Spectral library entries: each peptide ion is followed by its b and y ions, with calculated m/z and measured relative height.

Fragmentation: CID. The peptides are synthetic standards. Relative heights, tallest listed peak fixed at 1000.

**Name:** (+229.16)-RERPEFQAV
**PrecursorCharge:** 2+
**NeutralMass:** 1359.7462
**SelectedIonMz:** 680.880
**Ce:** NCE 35
Product m/z     rel_int       label
     384.74          61      b(4)^2
     386.27         273        b(1)
     449.26         545      b(5)^2
     464.25          30        y(4)
     515.31         364        b(2)
     522.79         151      b(6)^2
     586.82         636      b(7)^2
     593.29         182        y(5)
     622.34        1000      b(8)^2
     671.42         455        b(3)
     690.35         151        y(6)
     846.45         485        y(7)
     897.51          61        b(5)
     975.49         182        y(8)

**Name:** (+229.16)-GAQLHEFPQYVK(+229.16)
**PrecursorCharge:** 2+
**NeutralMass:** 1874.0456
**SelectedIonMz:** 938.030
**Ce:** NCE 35
Product m/z     rel_int       label
     287.19          10        b(1)
     358.23          70        b(2)
     376.28         330        y(1)
     433.24          40      b(6)^2
     475.34         100        y(2)
     486.29         270        b(3)
     505.80          10      y(6)^2
     506.77          40      b(7)^2
     555.30          20      b(8)^2
     599.37         280        b(4)
     619.33          40      b(9)^2
     638.41         150        y(3)
     695.39          20      y(9)^2
     700.86          40     b(10)^2
     736.43         330        b(5)
     750.40          60     b(11)^2
     759.42          20     y(10)^2
     766.47          90        y(4)
     794.94          40     y(11)^2
     863.52        1000        y(5)
     865.47         670        b(6)
    1010.59         550        y(6)
    1012.54         670        b(7)
    1109.59          30        b(8)
    1139.63         290        y(7)
    1237.65          90        b(9)
    1276.69         320        y(8)
    1389.77          90        y(9)
    1400.72         100       b(10)
    1499.78         240       b(11)
    1517.83          50       y(10)

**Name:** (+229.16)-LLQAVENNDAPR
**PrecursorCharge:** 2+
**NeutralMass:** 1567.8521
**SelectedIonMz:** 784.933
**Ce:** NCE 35
Product m/z     rel_int       label
     272.17          50        y(2)
     343.21         770        y(3)
     456.34         210        b(2)
     457.72          40      y(8)^2
     458.24          20        y(4)
     572.28          30        y(5)
     584.40         290        b(3)
     613.81          10     y(11)^2
     655.43         230        b(4)
     686.32         210        y(6)
     754.50         260        b(5)
     815.36         140        y(7)
     883.55         220        b(6)
     914.43         170        y(8)
     985.47         290        y(9)
     997.59          60        b(7)
    1111.63          40        b(8)
    1113.53         200       y(10)
    1226.61        1000       y(11)
    1297.69         140       b(10)
    1394.75          20       b(11)

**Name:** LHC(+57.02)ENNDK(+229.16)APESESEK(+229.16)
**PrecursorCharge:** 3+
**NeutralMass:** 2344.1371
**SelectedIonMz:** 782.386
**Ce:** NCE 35
Product m/z     rel_int       label
     251.15         140        b(2)
     376.28          60        y(1)
     411.18          50        b(3)
     505.32          50        y(2)
     517.76          50      y(7)^2
     540.22          40        b(4)
     553.28          30      y(8)^2
     592.35         200        y(3)
     620.80         190      b(8)^2
     654.27          60        b(5)
     656.32         700      b(9)^2
     704.85          40     b(10)^2
     721.39          60        y(4)
     731.91         210      y(9)^2
     768.31          50        b(6)
     769.37         150     b(11)^2
     808.42         160        y(5)
     812.88          30     b(12)^2
     846.45         100     y(11)^2
     877.40          90     b(13)^2
     883.34          60        b(7)
     903.47         170     y(12)^2
     920.92          60     b(14)^2
     937.47          30        y(6)
     967.99         210     y(13)^2
     985.44          20     b(15)^2
    1034.52         480        y(7)
    1048.00        1000     y(14)^2
    1105.56          80        y(8)
    1116.53          10     y(15)^2
    1311.63          40        b(9)
    1408.68          10       b(10)

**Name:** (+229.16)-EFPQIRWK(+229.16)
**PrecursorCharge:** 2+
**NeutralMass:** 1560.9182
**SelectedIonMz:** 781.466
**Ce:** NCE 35
Product m/z     rel_int       label
     359.21         370        b(1)
     376.28         150        y(1)
     480.30          10      y(5)^2
     500.79         100      b(6)^2
     506.28         380        b(2)
     528.83         140      y(6)^2
     562.36         210        y(2)
     593.83         110      b(7)^2
     602.36        1000      y(7)^2
     603.33         610        b(3)
     718.46         100        y(3)
     731.39         270        b(4)
     831.54          60        y(4)
     844.48          50        b(5)
     959.60          50        y(5)
    1000.58         110        b(6)
    1056.65         670        y(6)
    1186.66         130        b(7)
    1203.72         380        y(7)

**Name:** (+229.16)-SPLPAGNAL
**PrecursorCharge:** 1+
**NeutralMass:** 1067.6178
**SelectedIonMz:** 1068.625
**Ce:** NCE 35
Product m/z     rel_int       label
     317.20          60        b(1)
     414.26          20        b(2)
     527.34         960        b(3)
     542.29         800        y(6)
     624.39          40        b(4)
     655.38          40        y(7)
     695.43         340        b(5)
     752.45        1000        b(6)
     866.49         640        b(7)
     937.53         760        b(8)